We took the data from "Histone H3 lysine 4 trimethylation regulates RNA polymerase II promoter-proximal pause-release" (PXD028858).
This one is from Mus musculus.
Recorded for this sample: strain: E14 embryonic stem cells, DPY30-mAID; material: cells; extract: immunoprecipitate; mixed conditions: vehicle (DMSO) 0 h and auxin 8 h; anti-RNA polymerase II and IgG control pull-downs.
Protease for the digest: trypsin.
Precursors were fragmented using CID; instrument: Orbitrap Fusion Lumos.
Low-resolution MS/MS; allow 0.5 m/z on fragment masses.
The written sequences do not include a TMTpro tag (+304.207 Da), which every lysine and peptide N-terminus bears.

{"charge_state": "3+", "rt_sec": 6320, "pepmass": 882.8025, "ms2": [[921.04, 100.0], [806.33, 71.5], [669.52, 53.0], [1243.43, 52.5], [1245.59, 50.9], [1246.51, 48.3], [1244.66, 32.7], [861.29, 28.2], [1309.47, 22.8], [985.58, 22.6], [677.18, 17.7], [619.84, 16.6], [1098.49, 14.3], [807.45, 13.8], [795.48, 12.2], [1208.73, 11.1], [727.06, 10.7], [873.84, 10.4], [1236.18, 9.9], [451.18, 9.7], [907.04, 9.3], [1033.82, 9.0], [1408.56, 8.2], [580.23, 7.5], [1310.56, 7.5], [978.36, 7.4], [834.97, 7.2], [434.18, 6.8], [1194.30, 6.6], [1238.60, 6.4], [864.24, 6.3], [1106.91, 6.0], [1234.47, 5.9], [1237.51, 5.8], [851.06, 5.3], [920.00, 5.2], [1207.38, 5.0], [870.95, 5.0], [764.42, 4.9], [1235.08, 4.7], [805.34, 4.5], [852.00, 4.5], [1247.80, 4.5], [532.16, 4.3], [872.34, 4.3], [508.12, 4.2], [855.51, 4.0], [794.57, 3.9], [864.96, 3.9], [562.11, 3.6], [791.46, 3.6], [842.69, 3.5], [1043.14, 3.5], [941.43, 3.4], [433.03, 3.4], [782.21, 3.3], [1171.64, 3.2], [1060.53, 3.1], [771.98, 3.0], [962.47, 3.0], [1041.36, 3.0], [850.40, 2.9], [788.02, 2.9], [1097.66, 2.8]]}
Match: EQDSDVSEDVKPEEK (almost certain)
Modifications: only the fixed ones
Formula: C94[13C]21H187N21[15N]6O42
Mass error: +0.1 ppm
Intensity explained: 54%
Bonds covered: 11 of 14
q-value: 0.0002
Source protein: SWI/SNF complex subunit SMARCC1 (Smarcc1, P97496)
Organism: Mus musculus
Observed mass: 2645.386 Da
Order not fixed by the main ion series: S4-V6, P12-E13
Annotated peaks: 451.18: y1, 562.11: b2, 580.23: y2, 619.84: y5^2, 669.52: y6^2, 677.18: b3, 727.06: y7^2, 791.46: y8^2, 806.33: y4, 807.45: y4 isotope, 834.97: y9^2, 861.29: b5-H2O, 921.04: b11^2, 978.36: b6, 985.58: y12^2, 1033.82: b13^2, 1043.14: y13^2, 1106.91: y14^2, 1194.30: b8, 1238.60: y5, 1309.47: b9, 1310.56: b9 isotope, 1408.56: b10